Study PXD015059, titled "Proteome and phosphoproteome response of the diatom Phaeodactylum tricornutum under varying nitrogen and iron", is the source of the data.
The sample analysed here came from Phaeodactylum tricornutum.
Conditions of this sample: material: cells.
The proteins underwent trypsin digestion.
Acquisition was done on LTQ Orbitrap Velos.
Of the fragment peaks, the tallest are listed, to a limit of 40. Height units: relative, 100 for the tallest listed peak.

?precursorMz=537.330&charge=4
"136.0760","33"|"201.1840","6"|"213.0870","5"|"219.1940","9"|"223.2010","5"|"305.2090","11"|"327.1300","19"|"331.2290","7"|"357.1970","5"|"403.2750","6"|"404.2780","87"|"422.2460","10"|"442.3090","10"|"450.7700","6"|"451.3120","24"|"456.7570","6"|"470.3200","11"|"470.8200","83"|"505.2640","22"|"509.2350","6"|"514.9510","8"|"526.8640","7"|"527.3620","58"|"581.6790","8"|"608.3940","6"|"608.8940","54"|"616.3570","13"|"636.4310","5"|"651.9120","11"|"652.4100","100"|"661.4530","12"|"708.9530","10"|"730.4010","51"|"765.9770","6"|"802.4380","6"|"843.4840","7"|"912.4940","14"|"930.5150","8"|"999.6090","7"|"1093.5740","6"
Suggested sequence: [+304.2054]-VPDNLSYLGK[+304.2054]K[+304.2054]
How sure: high
Modified residues: an iTRAQ 8-plex tag on the N-terminus, an iTRAQ 8-plex tag on K10 and an iTRAQ 8-plex tag on K11 | Chemical formula: C77[13C]21H164N23[15N]3O26 | Explained intensity: 79% | Backbone bonds with an ion: 9 of 10 | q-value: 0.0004 | Protein's organism: Phaeodactylum tricornutum | Stretches of unproven order: P2-D3
Peak identities: {"y1": 451.31, "y2++": 442.31, "y3++": 470.82, "y4++": 527.36, "y5++": 608.89, "y6++": 652.41, "y7++": 708.95, "y8++": 765.98, "y10+++": 581.68, "b1": 404.28, "b3": 616.36, "b4": 730.40, "b5": 843.48, "b6": 930.52, "b7": 1093.57, "b6-H2O": 912.49, "internal PD": 213.09, "internal PDN": 327.13, "imm(Y)": 136.08, "whole tag": 305.21}